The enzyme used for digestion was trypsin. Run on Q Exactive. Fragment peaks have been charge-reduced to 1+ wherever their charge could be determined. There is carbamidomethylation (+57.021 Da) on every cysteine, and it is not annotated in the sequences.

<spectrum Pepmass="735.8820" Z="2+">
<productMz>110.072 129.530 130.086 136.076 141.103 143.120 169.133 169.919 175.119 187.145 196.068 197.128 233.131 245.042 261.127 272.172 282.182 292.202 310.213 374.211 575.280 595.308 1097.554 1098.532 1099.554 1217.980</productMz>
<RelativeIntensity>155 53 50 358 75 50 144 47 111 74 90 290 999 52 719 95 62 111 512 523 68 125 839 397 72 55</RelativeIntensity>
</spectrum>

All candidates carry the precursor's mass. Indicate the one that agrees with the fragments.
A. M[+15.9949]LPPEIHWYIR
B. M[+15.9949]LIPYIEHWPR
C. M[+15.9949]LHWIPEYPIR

Option B. Series b and y, matched ions: 2 for A, 6 for B and 2 for C.

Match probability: 0.99
What each peak is: 233.131: a2, 1097.554: y8, 261.127: b2, 374.211: b3, 310.213: b3-CH4SO, 136.076: Imm-Y, 197.128: b2-CH4SO, 110.072: Imm-H, 595.308: y4, 175.119: y1, 272.172: y2